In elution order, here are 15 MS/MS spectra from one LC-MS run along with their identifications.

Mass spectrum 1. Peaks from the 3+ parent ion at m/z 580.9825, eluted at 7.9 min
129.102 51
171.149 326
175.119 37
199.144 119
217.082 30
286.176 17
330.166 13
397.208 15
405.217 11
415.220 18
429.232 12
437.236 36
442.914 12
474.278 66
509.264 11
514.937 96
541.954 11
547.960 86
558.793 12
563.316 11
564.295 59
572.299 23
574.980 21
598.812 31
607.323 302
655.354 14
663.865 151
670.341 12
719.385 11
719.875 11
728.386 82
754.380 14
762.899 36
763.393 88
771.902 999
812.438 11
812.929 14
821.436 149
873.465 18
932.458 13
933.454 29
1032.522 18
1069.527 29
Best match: VVSELPKDRQDKNGR
Confidence: 0.99
Fragment ions: y1 at 175.119; y4 at 474.278; y7 at 873.465; y7²⁺ at 437.236; y9²⁺ at 558.793; y10²⁺ at 607.323; y11²⁺ at 663.865; y12²⁺ at 728.386; y13²⁺ at 771.902; y13³⁺ at 514.937; y14²⁺ at 821.436; y14³⁺ at 547.960; b2 at 199.144; b3 at 286.176; b4 at 415.220; y10-NH3²⁺ at 598.812; y11-NH3²⁺ at 655.354; y12-H2O²⁺ at 719.385; y12-NH3²⁺ at 719.875; y13-H2O²⁺ at 762.899; y13-NH3²⁺ at 763.393; y14-H2O²⁺ at 812.438; y14-NH3²⁺ at 812.929; b4-H2O at 397.208; a2 at 171.149; precursor-H2O³⁺ at 574.980; internal SE at 217.082; internal SEL at 330.166; internal VSEL at 429.232

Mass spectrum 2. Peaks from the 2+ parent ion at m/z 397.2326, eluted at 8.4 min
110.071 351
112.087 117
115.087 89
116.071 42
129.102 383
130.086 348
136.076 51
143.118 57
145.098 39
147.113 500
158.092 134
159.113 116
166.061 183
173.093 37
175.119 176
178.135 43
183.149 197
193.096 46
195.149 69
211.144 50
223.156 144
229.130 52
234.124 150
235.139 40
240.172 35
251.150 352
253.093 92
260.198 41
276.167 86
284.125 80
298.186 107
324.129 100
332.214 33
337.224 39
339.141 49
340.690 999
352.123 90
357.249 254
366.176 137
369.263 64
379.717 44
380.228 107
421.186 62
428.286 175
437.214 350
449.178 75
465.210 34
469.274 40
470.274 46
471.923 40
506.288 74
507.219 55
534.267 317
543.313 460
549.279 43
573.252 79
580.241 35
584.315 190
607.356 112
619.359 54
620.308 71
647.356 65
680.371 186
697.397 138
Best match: LHDAPIK
Confidence: 0.99
Fragment ions: y1 at 147.113; y2 at 260.198; y3 at 357.249; y4 at 428.286; y5 at 543.313; y6 at 680.371; y6²⁺ at 340.690; b2 at 251.150; b3 at 366.176; b4 at 437.214; b5 at 534.267; b6 at 647.356; y1-H2O at 129.102; y1-NH3 at 130.086; a2 at 223.156; a6 at 619.359; internal PI-CO at 183.149; internal PI at 211.144; internal HD at 253.093; internal DAP at 284.125; internal HDA at 324.129; imm(H) at 110.071

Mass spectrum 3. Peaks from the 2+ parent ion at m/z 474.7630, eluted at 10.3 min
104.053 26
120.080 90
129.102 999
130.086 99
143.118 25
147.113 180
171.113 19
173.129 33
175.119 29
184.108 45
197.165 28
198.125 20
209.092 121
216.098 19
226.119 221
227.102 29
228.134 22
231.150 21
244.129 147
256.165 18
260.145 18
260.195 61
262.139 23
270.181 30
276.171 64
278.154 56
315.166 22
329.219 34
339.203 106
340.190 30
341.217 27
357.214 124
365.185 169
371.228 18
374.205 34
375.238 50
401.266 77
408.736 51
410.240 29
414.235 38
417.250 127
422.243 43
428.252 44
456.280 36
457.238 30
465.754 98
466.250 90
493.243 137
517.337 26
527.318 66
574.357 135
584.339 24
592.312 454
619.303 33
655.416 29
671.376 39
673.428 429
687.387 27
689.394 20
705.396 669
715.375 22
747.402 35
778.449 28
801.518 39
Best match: DKLVQSMK
Confidence: 0.99
Fragment ions: y1 at 147.113; y2 at 278.154; y3 at 365.185; y4 at 493.243; y5 at 592.312; y6 at 705.396; y7²⁺ at 417.250; b2 at 244.129; b3 at 357.214; b4 at 456.280; b5 at 584.339; b6 at 671.376; y1-H2O at 129.102; y1-NH3 at 130.086; y2-H2O at 260.145; y6-H2O at 687.387; y7-NH3²⁺ at 408.736; b2-H2O at 226.119; b2-NH3 at 227.102; b3-H2O at 339.203; b3-NH3 at 340.190; a3 at 329.219; precursor-H2O²⁺ at 465.754; precursor-NH3²⁺ at 466.250; internal QS at 216.098; internal VQ at 228.134; internal VQS at 315.166; internal LVQ at 341.217; internal LVQS at 428.252; imm(M) at 104.053

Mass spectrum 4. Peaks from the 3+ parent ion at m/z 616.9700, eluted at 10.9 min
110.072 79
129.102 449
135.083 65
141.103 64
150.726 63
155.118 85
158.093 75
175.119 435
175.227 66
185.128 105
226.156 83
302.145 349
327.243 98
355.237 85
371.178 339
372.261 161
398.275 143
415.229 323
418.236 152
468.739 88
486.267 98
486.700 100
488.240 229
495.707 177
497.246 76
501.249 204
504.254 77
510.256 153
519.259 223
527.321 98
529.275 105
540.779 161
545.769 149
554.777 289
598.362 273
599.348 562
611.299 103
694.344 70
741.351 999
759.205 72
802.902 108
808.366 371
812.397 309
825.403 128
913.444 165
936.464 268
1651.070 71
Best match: LMREYDKTAPDRQPE
Confidence: 0.90
Fragment ions: y4 at 529.275; y6 at 741.351; y6²⁺ at 371.178; y7 at 812.397; y8 at 913.444; b6 at 808.366; b7 at 936.464; b7²⁺ at 468.739; b8²⁺ at 519.259; b9²⁺ at 554.777; b13²⁺ at 802.902; b8-H2O²⁺ at 510.256; b9-H2O²⁺ at 545.769; precursor-NH3³⁺ at 611.299; internal PDRQ at 497.246

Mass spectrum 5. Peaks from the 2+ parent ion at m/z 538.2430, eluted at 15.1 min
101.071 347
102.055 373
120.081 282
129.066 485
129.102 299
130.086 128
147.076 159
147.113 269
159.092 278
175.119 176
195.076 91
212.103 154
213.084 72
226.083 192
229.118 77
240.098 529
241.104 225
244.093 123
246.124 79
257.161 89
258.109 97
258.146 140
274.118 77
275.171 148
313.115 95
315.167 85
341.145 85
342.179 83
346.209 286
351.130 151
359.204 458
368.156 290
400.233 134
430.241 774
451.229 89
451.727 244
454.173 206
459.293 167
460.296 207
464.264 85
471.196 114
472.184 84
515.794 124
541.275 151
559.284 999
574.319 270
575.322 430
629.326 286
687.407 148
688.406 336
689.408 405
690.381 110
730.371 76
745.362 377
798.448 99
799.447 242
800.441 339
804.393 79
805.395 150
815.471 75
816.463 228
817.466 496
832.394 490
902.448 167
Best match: ENSWEAPSR
Confidence: 0.99
Fragment ions: y1 at 175.119; y3 at 359.204; y4 at 430.241; y5 at 559.284; y6 at 745.362; y7 at 832.394; b2 at 244.093; y3-NH3 at 342.179; y5-H2O at 541.275; b2-H2O at 226.083; b3-H2O at 313.115; a1 at 102.055; imm(W) at 159.092
Probable second peptide in the scan: EQQLDLAQK, 2+, precursor 536.79. Ions: y1 at 147.113; b2 at 258.109; y2 at 275.171; y3 at 346.209; y4 at 459.293; y5 at 574.319; y6 at 687.407

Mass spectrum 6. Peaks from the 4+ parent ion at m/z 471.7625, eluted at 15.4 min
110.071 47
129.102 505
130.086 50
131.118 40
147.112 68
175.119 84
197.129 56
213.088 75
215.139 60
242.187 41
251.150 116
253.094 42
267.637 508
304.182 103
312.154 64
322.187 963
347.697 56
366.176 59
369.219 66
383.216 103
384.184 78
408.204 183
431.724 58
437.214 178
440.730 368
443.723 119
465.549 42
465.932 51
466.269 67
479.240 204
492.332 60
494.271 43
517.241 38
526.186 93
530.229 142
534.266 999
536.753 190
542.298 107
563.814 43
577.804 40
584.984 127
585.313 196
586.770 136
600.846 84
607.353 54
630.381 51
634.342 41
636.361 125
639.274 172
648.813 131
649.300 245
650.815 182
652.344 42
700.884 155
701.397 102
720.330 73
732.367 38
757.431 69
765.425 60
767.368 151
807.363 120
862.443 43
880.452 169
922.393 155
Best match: IQELEASLKRPSQQTR
Confidence: 0.90
Fragment ions: y1 at 175.119; y10²⁺ at 600.846; y11²⁺ at 636.361; y12²⁺ at 700.884; y13²⁺ at 757.431; b13³⁺ at 494.271; b4-H2O at 466.269
Probable second peptide in the scan: LKLHDSADPDFR, 3+, precursor 471.91. Ions: b2 at 242.187; y2 at 322.187; y3 at 437.214; b4 at 492.332; y4 at 534.266; b5 at 607.353; y6 at 720.330; b7 at 765.425; y7 at 807.363; b8 at 880.452; y8 at 922.393

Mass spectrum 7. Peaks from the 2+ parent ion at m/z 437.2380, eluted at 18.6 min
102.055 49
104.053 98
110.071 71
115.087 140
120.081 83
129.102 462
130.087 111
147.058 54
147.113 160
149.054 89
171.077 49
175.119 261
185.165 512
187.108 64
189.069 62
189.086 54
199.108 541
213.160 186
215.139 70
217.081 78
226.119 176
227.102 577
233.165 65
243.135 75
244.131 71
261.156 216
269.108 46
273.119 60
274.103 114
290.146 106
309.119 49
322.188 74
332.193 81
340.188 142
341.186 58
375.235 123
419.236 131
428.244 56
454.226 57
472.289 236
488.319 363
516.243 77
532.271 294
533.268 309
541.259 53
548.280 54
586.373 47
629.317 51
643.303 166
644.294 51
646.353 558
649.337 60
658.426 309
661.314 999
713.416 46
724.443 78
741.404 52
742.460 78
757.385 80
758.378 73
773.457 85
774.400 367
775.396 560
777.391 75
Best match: VLELEDR
Confidence: 0.99
Fragment ions: y1 at 175.119; y2 at 290.146; y4 at 532.271; y5 at 661.314; y6 at 774.400; b2 at 213.160; y2-NH3 at 273.119; y5-H2O at 643.303; y5-NH3 at 644.294; a2 at 185.165; imm(E) at 102.055

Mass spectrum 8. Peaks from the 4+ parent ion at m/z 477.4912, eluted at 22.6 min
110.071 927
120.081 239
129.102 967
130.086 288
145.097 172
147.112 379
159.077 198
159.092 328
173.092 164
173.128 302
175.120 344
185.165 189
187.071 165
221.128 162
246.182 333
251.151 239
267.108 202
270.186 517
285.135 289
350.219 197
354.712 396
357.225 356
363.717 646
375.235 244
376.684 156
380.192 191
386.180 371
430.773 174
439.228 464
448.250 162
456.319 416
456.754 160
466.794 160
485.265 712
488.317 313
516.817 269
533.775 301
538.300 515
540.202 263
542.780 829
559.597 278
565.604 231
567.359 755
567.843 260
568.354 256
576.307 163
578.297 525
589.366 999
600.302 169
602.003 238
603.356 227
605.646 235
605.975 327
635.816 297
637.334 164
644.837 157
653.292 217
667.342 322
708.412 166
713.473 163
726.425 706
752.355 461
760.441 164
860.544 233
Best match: VIHEGTDADGWHTLTVR
Confidence: 0.99
Fragment ions: y1 at 175.120; y3 at 375.235; y4 at 488.317; y5 at 589.366; y6 at 726.425; y6²⁺ at 363.717; y7²⁺ at 456.754; y8²⁺ at 485.265; y9²⁺ at 542.780; y10²⁺ at 578.297; y11²⁺ at 635.816; y15³⁺ at 565.604; b3 at 350.219; b6 at 637.334; b7 at 752.355; b7²⁺ at 376.684; y3-H2O at 357.225; y6-H2O at 708.412; y6-H2O²⁺ at 354.712; y7-NH3²⁺ at 448.250; y9-H2O²⁺ at 533.775; a2 at 185.165; internal GT at 159.077; internal EG at 187.071; internal IH at 251.151; internal HE at 267.108; internal IHE at 380.192; imm(H) at 110.071; imm(W) at 159.092
Probable second peptide in the scan: SLRPLPDKWHGLADKEVTYR, 5+, precursor 477.06. Ions: y3 at 439.228; y4 at 538.300; b5 at 567.359; y5 at 667.342

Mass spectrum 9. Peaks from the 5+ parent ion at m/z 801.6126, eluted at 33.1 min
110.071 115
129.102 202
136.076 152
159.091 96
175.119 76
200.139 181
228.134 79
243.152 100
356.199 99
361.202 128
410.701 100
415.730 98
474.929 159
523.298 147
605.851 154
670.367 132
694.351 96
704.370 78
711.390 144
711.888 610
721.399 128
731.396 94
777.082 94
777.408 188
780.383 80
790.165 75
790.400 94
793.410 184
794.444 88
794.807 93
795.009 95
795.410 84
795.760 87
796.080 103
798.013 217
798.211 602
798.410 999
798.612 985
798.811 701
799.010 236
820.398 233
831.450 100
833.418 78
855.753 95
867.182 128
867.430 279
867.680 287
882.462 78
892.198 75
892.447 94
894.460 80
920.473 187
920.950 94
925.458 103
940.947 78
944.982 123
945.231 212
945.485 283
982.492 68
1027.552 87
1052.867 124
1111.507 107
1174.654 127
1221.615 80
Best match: QVVLVHGDPDAVEWMHHTLSAKMPDSTIVVPEPGRR
Confidence: 0.90
Fragment ions: y1 at 175.119; y4²⁺ at 243.152; y6 at 711.390; y6²⁺ at 356.199; y11²⁺ at 605.851; y13²⁺ at 711.888; y13³⁺ at 474.929; y14²⁺ at 777.408; y19²⁺ at 1027.552; y23³⁺ at 882.462; y24³⁺ at 925.458; y28³⁺ at 1052.867; b2 at 228.134; y6-NH3 at 694.351; y22-NH3²⁺ at 1221.615; b8-NH3 at 831.450; b8-H2O²⁺ at 415.730; a2 at 200.139; precursor-H2O⁵⁺ at 798.013; precursor-NH3⁵⁺ at 798.211; imm(H) at 110.071; imm(W) at 159.091; precursor-NH3⁵⁺ 13C at 798.410; precursor-NH3⁵⁺ 13C2 at 798.612; precursor-NH3⁵⁺ 13C3 at 798.811

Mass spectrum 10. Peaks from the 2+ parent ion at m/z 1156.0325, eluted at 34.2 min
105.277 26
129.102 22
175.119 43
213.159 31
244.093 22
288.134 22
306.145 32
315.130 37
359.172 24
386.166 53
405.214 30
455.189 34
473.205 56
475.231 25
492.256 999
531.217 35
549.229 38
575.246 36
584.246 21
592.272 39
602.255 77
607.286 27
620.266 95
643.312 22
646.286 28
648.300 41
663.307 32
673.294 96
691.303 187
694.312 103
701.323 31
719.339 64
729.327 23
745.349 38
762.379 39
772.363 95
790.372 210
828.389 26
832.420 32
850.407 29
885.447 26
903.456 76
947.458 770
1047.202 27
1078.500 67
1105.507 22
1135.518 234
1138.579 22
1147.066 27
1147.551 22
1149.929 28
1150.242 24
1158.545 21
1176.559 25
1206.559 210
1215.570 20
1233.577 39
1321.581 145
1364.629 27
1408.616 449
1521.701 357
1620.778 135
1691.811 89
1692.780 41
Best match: AAGGESFAVISDAGMPGVSDPGYR
Confidence: 0.99
Fragment ions: y1 at 175.119; y4 at 492.256; y5 at 607.286; y6 at 694.312; y8 at 850.407; y9 at 947.458; y10 at 1078.500; y11 at 1135.518; y12 at 1206.559; y13 at 1321.581; y14 at 1408.616; y15 at 1521.701; y16 at 1620.778; y17 at 1691.811; b5 at 386.166; b6 at 473.205; b7 at 620.266; b8 at 691.303; b9 at 790.372; b10 at 903.456; b12 at 1105.507; b13 at 1176.559; b14 at 1233.577; b15 at 1364.629; y4-NH3 at 475.231; b6-H2O at 455.189; b7-H2O at 602.255; b8-H2O at 673.294; b9-H2O at 772.363; b10-H2O at 885.447; b13-H2O at 1158.545; b14-H2O at 1215.570; a7 at 592.272; a8 at 663.307; a9 at 762.379; internal VI at 213.159; internal GGE at 244.093; internal SFA-H2O at 288.134; internal SFA at 306.145; internal AGGE at 315.130; internal SFAV at 405.214

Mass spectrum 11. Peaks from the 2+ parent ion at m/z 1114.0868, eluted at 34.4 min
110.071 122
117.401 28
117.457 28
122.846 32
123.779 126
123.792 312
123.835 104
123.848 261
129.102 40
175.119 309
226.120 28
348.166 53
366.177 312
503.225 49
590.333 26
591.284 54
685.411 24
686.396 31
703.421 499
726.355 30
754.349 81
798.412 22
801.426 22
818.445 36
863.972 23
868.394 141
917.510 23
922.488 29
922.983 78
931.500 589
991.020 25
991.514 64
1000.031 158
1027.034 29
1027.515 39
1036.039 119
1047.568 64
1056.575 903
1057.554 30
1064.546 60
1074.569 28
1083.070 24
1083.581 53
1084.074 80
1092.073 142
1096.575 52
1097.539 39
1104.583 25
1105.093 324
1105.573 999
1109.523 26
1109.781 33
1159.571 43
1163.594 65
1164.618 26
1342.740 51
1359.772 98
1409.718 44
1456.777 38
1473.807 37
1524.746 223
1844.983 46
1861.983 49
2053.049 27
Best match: DIHPQYNPVVFVDITTGRR
Confidence: 0.99
Fragment ions: y1 at 175.119; y5 at 590.333; y6 at 703.421; y7 at 818.445; y8 at 917.510; y12 at 1359.772; y13 at 1473.807; y16 at 1861.983; y16²⁺ at 931.500; y17²⁺ at 1000.031; y18²⁺ at 1056.575; b3 at 366.177; b5 at 591.284; b6 at 754.349; b7 at 868.394; b10 at 1163.594; b12 at 1409.718; b13 at 1524.746; b18 at 2053.049; b18²⁺ at 1027.034; y6-H2O at 685.411; y6-NH3 at 686.396; y7-NH3 at 801.426; y9-NH3 at 1047.568; y12-NH3 at 1342.740; y13-NH3 at 1456.777; y16-NH3 at 1844.983; y16-H2O²⁺ at 922.488; y16-NH3²⁺ at 922.983; y17-H2O²⁺ at 991.020; y17-NH3²⁺ at 991.514; b3-H2O at 348.166; a6 at 726.355; precursor-H2O²⁺ at 1105.093; precursor-NH3²⁺ at 1105.573; internal PQ at 226.120; internal PQYN at 503.225; imm(H) at 110.071

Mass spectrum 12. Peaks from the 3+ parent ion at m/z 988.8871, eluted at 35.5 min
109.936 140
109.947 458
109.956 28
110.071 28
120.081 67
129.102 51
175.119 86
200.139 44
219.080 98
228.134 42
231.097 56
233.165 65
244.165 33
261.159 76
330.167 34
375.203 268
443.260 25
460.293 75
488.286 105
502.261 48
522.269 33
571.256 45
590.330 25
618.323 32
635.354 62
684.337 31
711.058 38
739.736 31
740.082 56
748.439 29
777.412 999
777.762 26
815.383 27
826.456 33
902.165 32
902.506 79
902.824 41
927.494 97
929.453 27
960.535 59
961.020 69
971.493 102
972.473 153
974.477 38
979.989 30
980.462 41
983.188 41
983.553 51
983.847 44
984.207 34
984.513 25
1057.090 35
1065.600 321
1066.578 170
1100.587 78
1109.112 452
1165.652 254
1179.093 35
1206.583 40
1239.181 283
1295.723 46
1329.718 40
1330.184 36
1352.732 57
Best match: FLNIFISPIGSKNQGHLVLIRDETPR
Confidence: 0.90
Fragment ions: y1 at 175.119; y4 at 502.261; y17²⁺ at 960.535; y19²⁺ at 1065.600; y20²⁺ at 1109.112; y21²⁺ at 1165.652; y22²⁺ at 1239.181; y23²⁺ at 1295.723; y24²⁺ at 1352.732; y24³⁺ at 902.165; b2 at 261.159; b3 at 375.203; b4 at 488.286; b5 at 635.354; b6 at 748.439; b18²⁺ at 983.553; y19-NH3²⁺ at 1057.090; y20-NH3²⁺ at 1100.587; b5-NH3 at 618.323; a2 at 233.165; a4 at 460.293; internal LN-CO at 200.139; internal LN at 228.134; internal ET at 231.097; imm(H) at 110.071; imm(F) at 120.081; y24³⁺ 13C at 902.506

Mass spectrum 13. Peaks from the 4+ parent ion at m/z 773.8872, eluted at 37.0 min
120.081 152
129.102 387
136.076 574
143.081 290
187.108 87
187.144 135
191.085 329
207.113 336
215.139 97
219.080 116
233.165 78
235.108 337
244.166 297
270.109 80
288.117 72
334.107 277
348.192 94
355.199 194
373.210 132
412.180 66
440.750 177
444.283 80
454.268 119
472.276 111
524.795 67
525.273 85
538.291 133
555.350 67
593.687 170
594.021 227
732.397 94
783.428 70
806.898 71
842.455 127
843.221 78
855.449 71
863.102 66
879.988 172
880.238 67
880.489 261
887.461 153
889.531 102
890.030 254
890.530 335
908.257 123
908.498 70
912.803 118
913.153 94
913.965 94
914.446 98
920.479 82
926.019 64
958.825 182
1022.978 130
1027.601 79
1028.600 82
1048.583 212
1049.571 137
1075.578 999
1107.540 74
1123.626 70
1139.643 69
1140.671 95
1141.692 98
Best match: SMDVTGYSTKIAGEVKDFDPAPYFKTPK
Confidence: 0.90
Fragment ions: y2 at 244.166; y7 at 880.489; y7²⁺ at 440.750; y9 at 1048.583; y9²⁺ at 524.795; y24³⁺ at 887.461; y25³⁺ at 920.479; y26³⁺ at 958.825; b2 at 219.080; b3 at 334.107; b19²⁺ at 1022.978; y1-H2O at 129.102; a2 at 191.085; imm(F) at 120.081; imm(Y) at 136.076

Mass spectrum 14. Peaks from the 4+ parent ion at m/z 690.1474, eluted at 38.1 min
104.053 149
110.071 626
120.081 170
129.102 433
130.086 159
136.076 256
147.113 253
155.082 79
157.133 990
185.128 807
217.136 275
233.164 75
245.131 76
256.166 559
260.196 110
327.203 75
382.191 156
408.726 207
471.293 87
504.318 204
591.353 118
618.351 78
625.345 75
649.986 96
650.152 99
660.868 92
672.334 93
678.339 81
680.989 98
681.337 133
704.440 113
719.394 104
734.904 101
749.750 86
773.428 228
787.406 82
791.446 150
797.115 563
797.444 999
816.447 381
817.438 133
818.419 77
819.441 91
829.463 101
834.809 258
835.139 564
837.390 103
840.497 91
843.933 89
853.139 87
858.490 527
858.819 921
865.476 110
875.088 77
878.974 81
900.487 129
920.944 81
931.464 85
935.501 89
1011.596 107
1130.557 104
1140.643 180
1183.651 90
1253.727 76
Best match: ALALAAGRPFVSVNHLEGHLLSPFLK
Confidence: 0.99
Fragment ions: y1 at 147.113; y2 at 260.196; y4 at 504.318; y5 at 591.353; y6 at 704.440; y9 at 1011.596; y10 at 1140.643; y20³⁺ at 749.750; y21³⁺ at 773.428; y22³⁺ at 797.115; y23³⁺ at 834.809; y24³⁺ at 858.490; b2 at 185.128; b3 at 256.166; b13 at 1253.727; y1-H2O at 129.102; y1-NH3 at 130.086; y11-H2O²⁺ at 618.351; b17-NH3²⁺ at 865.476; a2 at 157.133; internal PF at 245.131; internal ALAA at 327.203; imm(H) at 110.071; imm(F) at 120.081; y22³⁺ 13C at 797.444; y23³⁺ 13C at 835.139; y24³⁺ 13C at 858.819

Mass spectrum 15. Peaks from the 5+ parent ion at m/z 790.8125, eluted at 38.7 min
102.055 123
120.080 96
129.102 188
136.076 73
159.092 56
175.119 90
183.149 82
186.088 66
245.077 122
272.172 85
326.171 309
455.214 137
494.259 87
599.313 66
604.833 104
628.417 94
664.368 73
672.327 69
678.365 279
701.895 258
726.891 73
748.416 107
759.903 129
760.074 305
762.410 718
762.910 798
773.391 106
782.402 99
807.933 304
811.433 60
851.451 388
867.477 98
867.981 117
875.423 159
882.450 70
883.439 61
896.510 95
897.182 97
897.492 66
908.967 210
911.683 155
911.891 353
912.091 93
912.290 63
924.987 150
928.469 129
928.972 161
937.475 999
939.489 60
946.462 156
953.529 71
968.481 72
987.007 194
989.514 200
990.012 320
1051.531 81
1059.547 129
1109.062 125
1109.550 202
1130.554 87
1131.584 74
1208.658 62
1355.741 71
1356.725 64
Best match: AGKVQVAGVHNFFPAPIDEVGDSPDSRPFTADLLQVR
Confidence: 0.90
Fragment ions: y1 at 175.119; y5 at 628.417; y12²⁺ at 701.895; y14²⁺ at 807.933; y15²⁺ at 851.451; y16²⁺ at 908.967; y17²⁺ at 937.475; y18²⁺ at 987.007; y19²⁺ at 1051.531; b12 at 1208.658; b12²⁺ at 604.833; b13²⁺ at 678.365; b14²⁺ at 726.891; b15²⁺ at 762.410; b17²⁺ at 867.477; b18²⁺ at 924.987; b19²⁺ at 989.514; y17-H2O²⁺ at 928.469; b3-H2O²⁺ at 120.080; internal DE at 245.077; internal PID at 326.171; internal PIDE at 455.214; internal PAPID at 494.259; imm(E) at 102.055; b15²⁺ 13C at 762.910; b17²⁺ 13C at 867.981; y17-H2O²⁺ 13C at 928.972; b19²⁺ 13C at 990.012

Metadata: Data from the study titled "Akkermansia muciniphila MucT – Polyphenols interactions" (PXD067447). The sample analysed here came from Akkermansia muciniphila ATCC BAA-835. Sample conditions: strain: MucT (ATCC BAA-835); material: cells; medium: basal medium; treatment: vehicle control; time: 21 h. Proteins were subjected to digestion with trypsin. The measurements used Orbitrap Exploris 480 as the mass spectrometer and HCD for fragmentation.